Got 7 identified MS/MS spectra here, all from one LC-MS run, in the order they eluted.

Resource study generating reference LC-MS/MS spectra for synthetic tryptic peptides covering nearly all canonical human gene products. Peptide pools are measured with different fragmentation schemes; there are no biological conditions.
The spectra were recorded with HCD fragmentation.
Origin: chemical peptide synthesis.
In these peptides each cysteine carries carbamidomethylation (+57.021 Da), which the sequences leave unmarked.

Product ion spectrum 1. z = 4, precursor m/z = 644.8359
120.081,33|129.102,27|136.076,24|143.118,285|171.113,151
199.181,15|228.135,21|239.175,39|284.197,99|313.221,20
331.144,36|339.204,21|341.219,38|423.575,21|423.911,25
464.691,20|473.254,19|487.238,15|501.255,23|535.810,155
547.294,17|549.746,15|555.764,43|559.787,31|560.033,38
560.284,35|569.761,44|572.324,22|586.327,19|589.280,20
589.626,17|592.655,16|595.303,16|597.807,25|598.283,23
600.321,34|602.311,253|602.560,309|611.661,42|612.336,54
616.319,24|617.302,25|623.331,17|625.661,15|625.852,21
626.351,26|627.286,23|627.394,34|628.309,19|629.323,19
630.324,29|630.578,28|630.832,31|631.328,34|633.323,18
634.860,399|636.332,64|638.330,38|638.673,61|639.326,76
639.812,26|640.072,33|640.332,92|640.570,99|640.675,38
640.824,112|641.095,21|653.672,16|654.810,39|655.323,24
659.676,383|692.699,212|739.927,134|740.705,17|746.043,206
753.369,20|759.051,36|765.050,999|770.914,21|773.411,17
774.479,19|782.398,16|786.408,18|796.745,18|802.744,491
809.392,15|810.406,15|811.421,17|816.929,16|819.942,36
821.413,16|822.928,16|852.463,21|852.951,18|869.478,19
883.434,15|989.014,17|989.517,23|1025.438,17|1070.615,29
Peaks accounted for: y21+++ 765.05; y22+++ 802.74; y11++ 634.86; y18+++ 659.68; y22++++ M+1 602.56; a2 143.12; y22++++ 602.31; y19+++ 692.70; y20+++ 746.04; y9++ 535.81; b2 171.11; y13++ 739.93; b3 284.20; parent-H2O++++ 640.33; b7-H2O 639.33; y16+++ 611.66; b13++ 654.81; y17+++ 640.68; b4 341.22; internal LGC 331.14; y14++ 819.94; y5 627.39; b6 600.32; imm. F 120.08; y23++++ M+1 630.83; y9 1070.62; y23++++ 630.58; y11-NH3++ 626.35; y11+++ M+1 423.91; y18++ M+1 989.52; b5 501.26; a6 572.32; y11-H2O++ 625.85; y11+++ 423.58; internal VQ 228.14; a4 313.22; y10++ 586.33; a5 473.25; y18++ 989.01; y14-NH3++ 811.42; y15+++ 592.66; b11++ 549.75
Leading candidate: GLLGCVGSGHCPLPTPAQFPKVQR 99%
Mods: only the fixed ones | Molecular formula: C113H182N34O31S2 | Neutral mass: 2575.314 Da

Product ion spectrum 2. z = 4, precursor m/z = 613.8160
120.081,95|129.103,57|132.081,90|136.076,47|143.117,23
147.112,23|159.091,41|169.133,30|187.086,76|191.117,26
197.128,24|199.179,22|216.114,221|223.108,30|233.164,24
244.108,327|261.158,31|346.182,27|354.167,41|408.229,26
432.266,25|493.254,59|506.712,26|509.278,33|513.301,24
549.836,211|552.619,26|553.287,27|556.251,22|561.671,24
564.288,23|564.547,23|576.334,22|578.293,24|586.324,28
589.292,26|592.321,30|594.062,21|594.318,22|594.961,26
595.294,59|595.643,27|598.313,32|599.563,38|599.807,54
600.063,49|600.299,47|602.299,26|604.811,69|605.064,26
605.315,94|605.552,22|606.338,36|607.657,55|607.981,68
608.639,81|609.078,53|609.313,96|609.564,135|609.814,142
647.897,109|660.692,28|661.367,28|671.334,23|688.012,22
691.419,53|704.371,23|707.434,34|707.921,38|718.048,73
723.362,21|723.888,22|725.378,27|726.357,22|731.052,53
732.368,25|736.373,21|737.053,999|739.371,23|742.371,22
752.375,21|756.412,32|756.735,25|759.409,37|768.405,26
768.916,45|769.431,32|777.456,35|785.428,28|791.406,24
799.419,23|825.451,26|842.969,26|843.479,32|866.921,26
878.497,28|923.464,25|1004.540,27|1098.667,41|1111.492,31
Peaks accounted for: y22+++ 737.05; b2 244.11; a2 216.11; y10++ 549.84; parent-NH3++++ M+1 609.81; parent-NH3++++ 609.56; y12++ 647.90; parent-H2O++++ 609.31; y21+++ 718.05; y13++ 691.42; y10 1098.67; imm. W 159.09; y23++++ 599.56; y15++ 777.46; internal PV-CO 169.13; y17++ 878.50; y19+++ 660.69; y16++ 842.97; y12+++ 432.27; internal PV 197.13
Leading candidate: GWGGDSHAMTASPVPALQLVSSKR 90%
Mods: none | Molecular formula: C106H170N32O33S | Neutral mass: 2451.235 Da

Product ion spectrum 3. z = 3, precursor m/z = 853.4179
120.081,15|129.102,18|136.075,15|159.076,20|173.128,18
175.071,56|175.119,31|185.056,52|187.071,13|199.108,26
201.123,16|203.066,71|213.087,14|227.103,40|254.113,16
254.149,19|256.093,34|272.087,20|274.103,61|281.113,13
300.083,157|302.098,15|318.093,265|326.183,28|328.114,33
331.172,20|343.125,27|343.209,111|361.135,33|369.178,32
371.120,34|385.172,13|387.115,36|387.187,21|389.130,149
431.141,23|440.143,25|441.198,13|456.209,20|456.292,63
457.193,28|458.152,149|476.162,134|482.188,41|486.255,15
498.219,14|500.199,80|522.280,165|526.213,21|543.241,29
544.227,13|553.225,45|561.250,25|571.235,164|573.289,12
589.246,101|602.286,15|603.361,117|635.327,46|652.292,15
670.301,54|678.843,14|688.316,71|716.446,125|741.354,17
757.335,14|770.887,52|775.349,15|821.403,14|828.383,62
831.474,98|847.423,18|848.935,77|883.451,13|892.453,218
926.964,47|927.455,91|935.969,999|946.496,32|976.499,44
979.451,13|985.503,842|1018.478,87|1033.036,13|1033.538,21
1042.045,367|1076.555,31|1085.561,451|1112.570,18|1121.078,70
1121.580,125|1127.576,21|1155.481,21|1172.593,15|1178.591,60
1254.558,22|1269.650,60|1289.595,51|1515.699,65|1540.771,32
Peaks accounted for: y17++ 935.97; y18++ 985.50; y20++ 1085.56; y19++ 1042.05; b3 318.09; y16++ 892.45; y9++ 522.28; b6-H2O 571.24; b3-H2O 300.08; b4 389.13; b5-H2O 458.15; b5 476.16; y21++ M+1 1121.58; y6 716.45; y5 603.36; y3 343.21; b6 589.25; y7 831.47; y17-NH3++ 927.46; b10 1018.48; y15++ 848.94; b2 203.07; b7 688.32; y21++ 1121.08; b15 1515.70; y4 456.29; internal SDA 274.10; y11 1269.65; y22++ 1178.59; a2 175.07; b7-H2O 670.30; y14++ 770.89; b2-H2O 185.06; b13 1289.60; y17-H2O++ 926.96; y11++ 635.33; y18-H2O++ 976.50; internal PE 227.10; b4-H2O 371.12; internal SDA-H2O 256.09; internal PDD 328.11; a4 361.14; y14 1540.77; y8 946.50; internal PSSP 369.18; y1 175.12; y20-H2O++ 1076.56; y3-NH3 326.18; internal PE-CO 199.11; a6 561.25; internal DASL 387.19; y19-NH3++ 1033.54; internal AS 159.08; internal SSR 331.17; y21-NH3++ 1112.57; internal SL-CO 173.13; internal SL 201.12; imm. F 120.08; b8 775.35; y10 1172.59; y12++ 678.84; internal PSSPE 498.22; b8-H2O 757.34; internal PD 213.09; internal PDDL 441.20; internal DA 187.07; y16-H2O++ 883.45; y19-H2O++ 1033.04
Leading candidate: DSDASLVSSRPSSPEPDDLFLPAR 99%
Mods: none | Molecular formula: C109H172N30O41 | Neutral mass: 2557.232 Da

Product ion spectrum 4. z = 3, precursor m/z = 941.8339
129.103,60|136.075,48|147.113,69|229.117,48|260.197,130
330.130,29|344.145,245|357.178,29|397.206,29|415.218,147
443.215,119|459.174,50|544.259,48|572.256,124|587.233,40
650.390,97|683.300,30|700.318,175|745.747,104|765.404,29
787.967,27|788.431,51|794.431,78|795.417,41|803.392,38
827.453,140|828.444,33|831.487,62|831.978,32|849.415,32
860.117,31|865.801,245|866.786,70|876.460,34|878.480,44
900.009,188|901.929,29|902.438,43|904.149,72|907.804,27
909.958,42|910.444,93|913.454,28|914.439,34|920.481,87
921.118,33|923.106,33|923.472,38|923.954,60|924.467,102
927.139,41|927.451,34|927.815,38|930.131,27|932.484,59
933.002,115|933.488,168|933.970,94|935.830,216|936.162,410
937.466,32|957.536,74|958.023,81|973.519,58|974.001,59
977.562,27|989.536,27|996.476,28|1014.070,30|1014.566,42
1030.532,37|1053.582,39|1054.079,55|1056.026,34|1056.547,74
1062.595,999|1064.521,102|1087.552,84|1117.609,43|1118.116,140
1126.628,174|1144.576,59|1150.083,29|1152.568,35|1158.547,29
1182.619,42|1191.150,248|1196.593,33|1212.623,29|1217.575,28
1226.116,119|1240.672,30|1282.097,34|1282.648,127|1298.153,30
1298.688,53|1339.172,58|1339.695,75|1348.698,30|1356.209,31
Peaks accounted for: y18++ 1062.60; parent-NH3+++ 936.16; y20++ 1191.15; y22+++ 865.80; b3 344.15; parent-H2O+++ 935.83; y15++ 900.01; b6 700.32; y19++ 1126.63; a4 415.22; y19-NH3++ 1118.12; y21+++ 827.45; y2 260.20; b22++ 1282.65; b5 572.26; b21++ 1226.12; b4 443.22; y5 650.39; b8 910.44; b19++ 1087.55; y16++ 957.54; y1 147.11; y14++ 831.49; y1-H2O 129.10; b16++ 923.95; b20++ 1144.58; b23++ 1339.17; b17++ 973.52; y18-NH3++ 1054.08; internal DDVE 459.17; b2 229.12; a5 544.26; imm. Y 136.08; y19-H2O++ 1117.61; y17++ M+1 1014.57; y20-NH3++ 1182.62; y18-H2O++ 1053.58; b14++ 803.39; y17++ 1014.07; b6-NH3 683.30; y21++ 1240.67; internal DDV 330.13; internal VEQ 357.18; y6 765.40; b21-NH3++ 1217.58; y13++ 787.97; y8 977.56
Leading candidate: LDDVEQPLDHSSLRQLVLDNYILK 99%
Mods: none | Molecular formula: C125H203N33O41 | Neutral mass: 2822.480 Da

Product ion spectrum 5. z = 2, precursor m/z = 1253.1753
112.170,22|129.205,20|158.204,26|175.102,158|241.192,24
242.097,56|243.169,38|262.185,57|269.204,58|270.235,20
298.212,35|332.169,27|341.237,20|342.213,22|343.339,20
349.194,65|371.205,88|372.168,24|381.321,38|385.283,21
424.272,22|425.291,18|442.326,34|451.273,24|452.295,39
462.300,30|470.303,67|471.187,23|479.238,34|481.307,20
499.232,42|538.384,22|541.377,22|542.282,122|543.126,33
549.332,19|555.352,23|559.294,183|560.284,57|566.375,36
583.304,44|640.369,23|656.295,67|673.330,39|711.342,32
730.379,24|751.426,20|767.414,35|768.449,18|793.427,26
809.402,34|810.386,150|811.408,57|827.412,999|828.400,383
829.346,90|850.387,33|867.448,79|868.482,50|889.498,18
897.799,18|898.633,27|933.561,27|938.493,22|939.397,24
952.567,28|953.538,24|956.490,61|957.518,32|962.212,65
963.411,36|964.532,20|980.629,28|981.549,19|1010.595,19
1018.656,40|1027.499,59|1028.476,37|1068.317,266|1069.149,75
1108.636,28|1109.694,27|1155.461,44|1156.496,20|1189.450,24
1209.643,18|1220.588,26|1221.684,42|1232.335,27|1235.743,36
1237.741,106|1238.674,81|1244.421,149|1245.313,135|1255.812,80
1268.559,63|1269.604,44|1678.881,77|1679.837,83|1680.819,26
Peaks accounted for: y5-NH3 542.28; b16 1678.88; y9 956.49; y10 1027.50; y15-NH3++ 811.41; b11 1108.64; y7 730.38; b7 640.37
Leading candidate: GALEVLGARIQELQAEPGNPLSSR 90%
Mods: none | Molecular formula: C107H181N33O36 | Neutral mass: 2504.336 Da

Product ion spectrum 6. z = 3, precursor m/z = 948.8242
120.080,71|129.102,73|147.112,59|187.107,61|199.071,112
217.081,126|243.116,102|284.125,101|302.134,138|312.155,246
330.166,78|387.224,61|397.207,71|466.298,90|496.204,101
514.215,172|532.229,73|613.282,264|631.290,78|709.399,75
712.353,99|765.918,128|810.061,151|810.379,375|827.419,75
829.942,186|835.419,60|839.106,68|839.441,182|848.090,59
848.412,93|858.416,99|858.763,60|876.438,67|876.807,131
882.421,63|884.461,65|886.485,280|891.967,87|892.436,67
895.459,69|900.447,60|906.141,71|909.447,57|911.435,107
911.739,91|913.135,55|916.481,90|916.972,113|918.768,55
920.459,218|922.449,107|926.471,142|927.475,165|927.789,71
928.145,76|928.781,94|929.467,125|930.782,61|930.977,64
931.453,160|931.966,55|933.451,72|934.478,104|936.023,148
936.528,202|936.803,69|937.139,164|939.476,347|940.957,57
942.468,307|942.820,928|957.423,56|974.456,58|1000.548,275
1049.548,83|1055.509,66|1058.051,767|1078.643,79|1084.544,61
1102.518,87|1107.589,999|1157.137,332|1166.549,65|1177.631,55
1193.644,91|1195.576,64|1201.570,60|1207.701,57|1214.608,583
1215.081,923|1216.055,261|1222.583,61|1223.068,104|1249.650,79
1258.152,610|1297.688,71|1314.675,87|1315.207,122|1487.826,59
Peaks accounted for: y18++ 1107.59; parent-H2O+++ 942.82; y17++ 1058.05; y21++ 1258.15; y19++ 1157.14; y14++ 886.49; y16++ 1000.55; b6-H2O 613.28; b3-H2O 312.16; y15++ M+1 936.53; y13++ 829.94; y21+++ M+1 839.44; b5-H2O 514.22; y15++ 936.02; internal SDV 302.13; y12++ 765.92; b2 217.08; b2-H2O 199.07; internal SDV-H2O 284.13; b7-H2O 712.35; y7++ 466.30; y22++ 1314.68; y17-NH3++ 1049.55; y21-NH3++ 1249.65; b6 631.29; b3 330.17; b5 532.23; y1-H2O 129.10; y21+++ 839.11; b10-H2O 1055.51; y1 147.11
Leading candidate: ESISDVVDEVIQNCPIDVRRPLYK 99%
Mods: only the fixed ones | Molecular formula: C123H202N34O41S | Neutral mass: 2843.451 Da

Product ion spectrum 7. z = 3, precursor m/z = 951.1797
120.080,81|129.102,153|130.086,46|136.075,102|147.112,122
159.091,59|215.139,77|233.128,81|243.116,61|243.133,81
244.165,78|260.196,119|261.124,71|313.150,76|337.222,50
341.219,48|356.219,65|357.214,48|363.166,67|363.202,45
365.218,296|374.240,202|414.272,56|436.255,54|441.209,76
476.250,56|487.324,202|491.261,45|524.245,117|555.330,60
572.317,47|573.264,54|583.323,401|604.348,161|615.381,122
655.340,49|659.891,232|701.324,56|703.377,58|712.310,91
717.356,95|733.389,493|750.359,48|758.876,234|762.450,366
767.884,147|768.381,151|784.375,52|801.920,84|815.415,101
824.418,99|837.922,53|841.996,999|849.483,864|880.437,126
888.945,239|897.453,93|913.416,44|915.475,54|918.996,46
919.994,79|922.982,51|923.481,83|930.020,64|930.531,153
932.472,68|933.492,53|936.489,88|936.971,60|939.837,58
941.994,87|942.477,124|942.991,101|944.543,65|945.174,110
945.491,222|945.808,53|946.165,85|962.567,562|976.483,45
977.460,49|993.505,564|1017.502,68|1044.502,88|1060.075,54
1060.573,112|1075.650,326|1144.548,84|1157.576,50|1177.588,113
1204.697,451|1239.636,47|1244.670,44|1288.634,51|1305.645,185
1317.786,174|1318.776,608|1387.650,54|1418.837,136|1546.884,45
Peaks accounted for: y7 849.48; b8 993.51; y8 962.57; b6 733.39; y10 1204.70; y6 762.45; y9 1075.65; b15++ 888.95; b13-H2O++ 758.88; b16++ 945.49; y3 374.24; y4 487.32; b11 1305.65; y11 1317.79; b5 604.35; y1-H2O 129.10; b13++ M+1 768.38; b13++ 767.88; y12 1418.84; b15-NH3++ 880.44; y1 147.11; y5 615.38; y2 260.20; b10 1177.59; y18++ M+1 1060.57; parent-H2O+++ 945.17; imm. Y 136.08; b14-H2O++ 815.42; b14++ 824.42; b12++ 717.36; b16-H2O++ 936.49; imm. F 120.08; internal PY-CO 233.13; internal LE 243.13; y4++ 244.17; internal TI 215.14; internal PSQQ 441.21; internal PSQ 313.15; internal PY 261.12; internal AYQ 363.17; internal IEL 356.22; y16++ 930.02; b16-NH3++ 936.97; internal AYQL 476.25; internal PYPSQQ 701.32; internal PYPSQ 573.26; y18++ 1060.08; b11-NH3 1288.63; internal PSQQTI 655.34; internal LNL 341.22; y3-NH3 357.21; b21++ 1239.64; y1-NH3 130.09; y13 1546.88; b3 363.20; b4 491.26; b8-NH3 976.48
Leading candidate: KAYQLEPYPSQQTIELLSFQLNLK 99%
Mods: none | Molecular formula: C132H207N31O39 | Neutral mass: 2850.517 Da